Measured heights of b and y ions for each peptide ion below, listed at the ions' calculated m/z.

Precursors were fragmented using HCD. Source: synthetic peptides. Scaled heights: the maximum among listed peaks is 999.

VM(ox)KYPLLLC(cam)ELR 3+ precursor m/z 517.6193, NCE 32
175.119	110	y1
247.111	60	b2
288.203	220	y2
289.142	60	y4^2+
318.165	100	b5^2+
345.684	60	y5^2+
374.707	100	b6^2+
375.206	120	b3
402.226	10	y6^2+
417.246	330	y3
431.249	50	b7^2+
507.294	30	y8^2+
538.269	120	b4
577.276	999	y4
588.826	20	y9^2+
635.322	30	b5
690.360	919	y5
726.391	10	y11^2+
748.406	140	b6
803.444	460	y6
861.490	110	b7
916.528	40	y7
1013.581	150	y8
1176.645	30	y9

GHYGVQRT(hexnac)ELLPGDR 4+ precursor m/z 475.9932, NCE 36
175.119	420	y1
195.088	999	b2
222.614	220	y4^2+
347.167	140	y3
358.151	180	b3
444.220	799	y4
557.304	110	y5
670.388	100	y6
743.897	70	y11^2+
799.431	20	y7
806.410	20	b13^2+

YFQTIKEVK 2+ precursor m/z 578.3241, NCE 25
147.113	420	y1
246.181	999	y2
311.139	569	b2
375.224	120	y3
423.258	559	y7^2+
439.198	220	b3
455.737	30	b7^2+
496.792	779	y8^2+
503.319	250	y4
505.271	10	b8^2+
540.245	120	b4
616.403	220	y5
653.329	70	b5
717.451	699	y6
781.424	20	b6
845.509	959	y7
910.467	490	b7
992.578	120	y8
1009.535	220	b8

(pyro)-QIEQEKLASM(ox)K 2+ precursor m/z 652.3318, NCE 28
147.113	649	y1
225.123	330	b2
294.148	440	y2
347.202	10	y6^2+
354.166	470	b3
381.180	999	y3
411.723	30	y7^2+
426.727	30	b7^2+
452.217	849	y4
462.245	30	b8^2+
475.752	549	y8^2+
482.225	440	b4
505.761	20	b9^2+
540.274	639	y9^2+
565.301	709	y5
596.816	20	y10^2+
611.267	190	b5
693.396	609	y6
739.362	70	b6
822.439	380	y7
852.446	360	b7
923.483	380	b8
950.498	130	y8
1010.515	90	b9
1079.540	30	y9
1157.551	60	b10

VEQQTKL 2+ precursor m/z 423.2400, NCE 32
132.102	207	y1
229.118	735	b2
260.197	603	y2
357.177	113	b3
361.245	565	y3
485.235	38	b4
489.303	207	y4
586.283	38	b5
617.362	490	y5
746.404	999	y6